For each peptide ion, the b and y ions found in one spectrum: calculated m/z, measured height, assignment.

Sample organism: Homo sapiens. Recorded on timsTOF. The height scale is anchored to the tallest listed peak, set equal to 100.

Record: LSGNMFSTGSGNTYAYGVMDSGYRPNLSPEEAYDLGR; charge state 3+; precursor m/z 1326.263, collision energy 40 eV
650.297 27 b6
838.376 63 b8
982.430 28 b10
1049.490 30 y9
1085.497 36 y19^2
1163.542 100 y21^2
1245.074 61 y22^2
1249.606 74 y11
1254.542 77 b13
1259.044 58 b24^2
1460.702 47 y13

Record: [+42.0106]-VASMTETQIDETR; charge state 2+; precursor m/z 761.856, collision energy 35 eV
276.167 77 y2
532.244 63 b5
661.286 71 b6
761.379 62 y6
762.334 100 b7
862.427 90 y7

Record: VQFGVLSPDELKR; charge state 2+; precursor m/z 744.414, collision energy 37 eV
375.203 91 b3
432.224 92 b4
531.293 66 b5
545.341 30 y4
644.377 50 b6
731.409 46 b7
757.420 68 y6
844.452 48 y7
943.488 50 b9
957.536 93 y8
1056.605 43 y9
1113.626 48 y10
1260.695 50 y11
1313.710 100 b12

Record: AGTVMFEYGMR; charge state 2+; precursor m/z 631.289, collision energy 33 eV
329.182 14 b4
363.181 19 y3
460.222 16 b5
526.244 30 y4
607.291 8 b6
655.287 18 y5
802.355 100 y6
899.397 8 b8
933.396 55 y7
1032.464 16 y8
1190.533 15 y10

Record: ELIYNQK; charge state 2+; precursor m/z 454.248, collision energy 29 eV
243.134 21 b2
275.171 17 y2
356.218 15 b3
389.214 17 y3
552.278 42 y4
665.362 100 y5
761.383 14 b6
778.446 8 y6

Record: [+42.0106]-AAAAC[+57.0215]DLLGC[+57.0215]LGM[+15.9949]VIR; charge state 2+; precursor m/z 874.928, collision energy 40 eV
288.203 18 y2
602.224 55 b6
704.412 44 y6
864.443 100 y7
885.413 25 b9
1215.550 34 b12
1262.660 24 y11
1422.690 54 y12
1635.802 25 y15

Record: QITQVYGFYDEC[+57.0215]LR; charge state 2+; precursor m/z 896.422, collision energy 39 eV
242.150 34 b2
343.198 30 b3
448.234 14 y3
471.256 52 b4
570.325 100 b5
577.276 30 y4
692.303 21 y5
733.388 21 b6
790.409 18 b7
855.367 27 y6
937.478 29 b8
1002.435 14 y7
1059.456 93 y8
1215.568 13 b10
1222.520 57 y9
1321.588 50 y10
1449.647 23 y11
1504.641 14 b12
1550.694 15 y12

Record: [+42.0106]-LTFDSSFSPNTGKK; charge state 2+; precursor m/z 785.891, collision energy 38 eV
404.218 50 b3
433.277 61 y4
519.245 31 b4
606.277 55 b5
644.373 57 y6
693.309 100 b6
731.405 51 y7
878.473 48 y8
965.505 71 y9
1052.537 56 y10
1167.564 61 y11
1296.574 85 b12
1314.632 40 y12